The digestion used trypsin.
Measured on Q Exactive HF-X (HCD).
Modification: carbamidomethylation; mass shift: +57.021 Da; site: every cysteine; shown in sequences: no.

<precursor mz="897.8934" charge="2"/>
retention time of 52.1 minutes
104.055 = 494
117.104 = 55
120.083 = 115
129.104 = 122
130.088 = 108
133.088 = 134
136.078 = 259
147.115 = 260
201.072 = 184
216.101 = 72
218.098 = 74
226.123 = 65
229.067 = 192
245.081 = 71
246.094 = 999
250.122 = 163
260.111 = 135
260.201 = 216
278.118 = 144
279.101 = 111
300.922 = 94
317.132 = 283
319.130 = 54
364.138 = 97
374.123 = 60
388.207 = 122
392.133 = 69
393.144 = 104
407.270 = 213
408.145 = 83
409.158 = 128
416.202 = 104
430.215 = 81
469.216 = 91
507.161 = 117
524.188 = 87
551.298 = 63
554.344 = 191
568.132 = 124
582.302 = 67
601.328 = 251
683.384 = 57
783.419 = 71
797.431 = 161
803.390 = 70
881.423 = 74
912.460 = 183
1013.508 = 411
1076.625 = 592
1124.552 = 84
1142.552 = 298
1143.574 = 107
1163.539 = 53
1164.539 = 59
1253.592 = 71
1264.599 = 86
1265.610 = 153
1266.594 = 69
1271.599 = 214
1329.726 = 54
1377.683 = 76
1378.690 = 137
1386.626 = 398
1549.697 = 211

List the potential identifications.
MNYDEETDNEFFLK - almost certain, 99%

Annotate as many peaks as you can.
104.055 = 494 imm(M)
117.104 = 55 ?
120.083 = 115 imm(F)
129.104 = 122 y1-H2O
130.088 = 108 y1-NH3
133.088 = 134 ?
136.078 = 259 imm(Y)
147.115 = 260 y1
201.072 = 184 ?
216.101 = 72 ?
218.098 = 74 a2
226.123 = 65 ?
229.067 = 192 b2-NH3
245.081 = 71 int DE
246.094 = 999 b2
250.122 = 163 int NY-CO
260.111 = 135 ?
260.201 = 216 y2
278.118 = 144 int NY
279.101 = 111 int YD
300.922 = 94 ?
317.132 = 283 ?
319.130 = 54 ?
364.138 = 97 ?
374.123 = 60 int DEE
388.207 = 122 ?
392.133 = 69 b3-NH3
393.144 = 104 int NYD
407.270 = 213 y3
408.145 = 83 int YDE
409.158 = 128 b3
416.202 = 104 ?
430.215 = 81 ?
469.216 = 91 ?
507.161 = 117 b4-NH3
524.188 = 87 b4
551.298 = 63 ?
554.344 = 191 y4
568.132 = 124 ?
582.302 = 67 ?
601.328 = 251 ?
683.384 = 57 y5
783.419 = 71 ?
797.431 = 161 y6
803.390 = 70 ?
881.423 = 74 ?
912.460 = 183 y7
1013.508 = 411 y8
1076.625 = 592 ?
1124.552 = 84 ?
1142.552 = 298 y9
1143.574 = 107 ?
1163.539 = 53 ?
1164.539 = 59 ?
1253.592 = 71 y10-H2O
1264.599 = 86 ?
1265.610 = 153 ?
1266.594 = 69 ?
1271.599 = 214 y10
1329.726 = 54 ?
1377.683 = 76 ?
1378.690 = 137 ?
1386.626 = 398 y11
1549.697 = 211 y12
Another precursor seems to contribute: VCGVLTEMVSDPEEVK (2+, m/z 896.44): b2 260.111, b3 317.132, b4 416.202, y5 601.328, y7 803.390